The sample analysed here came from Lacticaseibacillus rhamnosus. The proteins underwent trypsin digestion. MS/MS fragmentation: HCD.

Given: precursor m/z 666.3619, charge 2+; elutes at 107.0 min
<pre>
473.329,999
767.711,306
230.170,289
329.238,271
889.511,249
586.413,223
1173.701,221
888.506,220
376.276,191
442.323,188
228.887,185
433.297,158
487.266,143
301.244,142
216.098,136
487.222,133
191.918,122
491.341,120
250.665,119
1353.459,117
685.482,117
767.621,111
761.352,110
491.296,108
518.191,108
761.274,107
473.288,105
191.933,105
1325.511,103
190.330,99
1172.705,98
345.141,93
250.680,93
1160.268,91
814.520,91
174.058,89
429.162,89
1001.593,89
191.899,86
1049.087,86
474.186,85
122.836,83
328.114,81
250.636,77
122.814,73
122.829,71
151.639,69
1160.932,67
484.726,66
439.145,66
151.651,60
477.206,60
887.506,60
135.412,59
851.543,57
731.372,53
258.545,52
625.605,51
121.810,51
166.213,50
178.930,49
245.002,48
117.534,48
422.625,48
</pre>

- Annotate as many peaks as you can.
  376.28 -> y1+ +K(tmt); 473.33 -> y2+ +P; 586.41 -> y3+ +L; 685.48 -> y4+ +V; 814.52 -> y5+ +E; 174.06 -> b1+ +(ac)-M; 518.19 -> b4+ +TNE; 345.14 -> int(TNE); 474.19 -> int(TNEE); 230.17 -> cleaved tag

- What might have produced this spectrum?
  (ac)-MTNEEVLPK(tmt) [near certain]